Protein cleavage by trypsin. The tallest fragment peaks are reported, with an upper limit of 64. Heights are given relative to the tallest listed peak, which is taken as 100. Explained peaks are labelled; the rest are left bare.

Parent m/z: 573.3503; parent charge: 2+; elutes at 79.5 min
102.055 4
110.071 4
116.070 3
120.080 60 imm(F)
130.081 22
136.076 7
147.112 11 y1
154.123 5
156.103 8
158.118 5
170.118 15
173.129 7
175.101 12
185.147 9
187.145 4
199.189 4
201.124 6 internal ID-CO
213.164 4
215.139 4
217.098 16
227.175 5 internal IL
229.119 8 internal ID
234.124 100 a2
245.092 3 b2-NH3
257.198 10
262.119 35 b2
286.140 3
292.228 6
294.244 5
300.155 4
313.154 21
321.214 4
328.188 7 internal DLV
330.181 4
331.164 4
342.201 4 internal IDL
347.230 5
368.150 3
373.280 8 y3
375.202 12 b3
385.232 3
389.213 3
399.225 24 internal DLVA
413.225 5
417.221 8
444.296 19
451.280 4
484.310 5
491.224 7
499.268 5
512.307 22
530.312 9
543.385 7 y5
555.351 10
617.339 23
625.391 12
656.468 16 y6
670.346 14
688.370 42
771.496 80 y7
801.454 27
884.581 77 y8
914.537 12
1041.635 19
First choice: NFIDLVAILK
Confidence in the match: very strong
Calculated monoisotopic mass: 1144.6856 Da | Precursor error: +0.4 ppm | Cleavages seen: 6 of 9 | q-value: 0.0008 | Observed mass: 1144.686 Da
Probable co-eluting peptide: TSDLASIILLASLQNR/3 at m/z 572.33, with y3 417.22, y5 617.34, y6 688.37, y7 801.45, y8 914.54